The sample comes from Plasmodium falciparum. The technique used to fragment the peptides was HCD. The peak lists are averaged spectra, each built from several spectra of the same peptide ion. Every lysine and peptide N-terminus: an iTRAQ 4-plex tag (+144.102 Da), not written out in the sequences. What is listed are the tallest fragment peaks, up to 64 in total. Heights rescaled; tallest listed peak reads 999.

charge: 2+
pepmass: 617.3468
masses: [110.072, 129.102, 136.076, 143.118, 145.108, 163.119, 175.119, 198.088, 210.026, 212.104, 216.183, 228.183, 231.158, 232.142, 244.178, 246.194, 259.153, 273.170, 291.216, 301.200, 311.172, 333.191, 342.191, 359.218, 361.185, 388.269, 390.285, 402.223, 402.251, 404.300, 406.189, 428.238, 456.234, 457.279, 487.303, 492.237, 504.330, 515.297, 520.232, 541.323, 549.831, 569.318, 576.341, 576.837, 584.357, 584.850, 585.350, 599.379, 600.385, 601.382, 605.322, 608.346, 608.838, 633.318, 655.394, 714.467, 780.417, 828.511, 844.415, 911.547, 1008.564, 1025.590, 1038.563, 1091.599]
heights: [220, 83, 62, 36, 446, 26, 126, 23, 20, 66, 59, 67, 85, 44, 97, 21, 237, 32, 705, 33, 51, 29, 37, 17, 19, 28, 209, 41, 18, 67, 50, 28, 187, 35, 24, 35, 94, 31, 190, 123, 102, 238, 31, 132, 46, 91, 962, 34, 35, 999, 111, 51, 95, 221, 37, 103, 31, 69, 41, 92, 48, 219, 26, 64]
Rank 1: NM(+15.99)NLPNVK
ID confidence: 0.99
Competing matches: none
Elemental formula: C47[13C]6H92N14[15N]2O15S; Share of listed intensity explained: 71%; Backbone bonds with an ion: 7 of 7
What each peak is: cleaved tag = 145.108 | int PN = 212.104 | a1 = 231.158 | b1 = 259.153 | y1 = 291.216 | int PNV = 311.172 | b2-CH4SO = 342.191 | y2 = 390.285 | b2 = 406.189 | b3-CH4SO = 456.234 | y3-NH3 = 487.303 | a3 = 492.237 | y3 = 504.330 | b3 = 520.232 | b4-CH4SO = 569.318 | y4-NH3 = 584.357 | precursor-CH4SO²⁺ = 585.350 | y4 = 601.382 | a4 = 605.322 | precursor-H2O²⁺ = 608.346 | precursor-NH3²⁺ = 608.838 | b4 = 633.318 | y5 = 714.467 | b6-CH4SO = 780.417 | y6 = 828.511 | b6 = 844.415 | y7-CH4SO = 911.547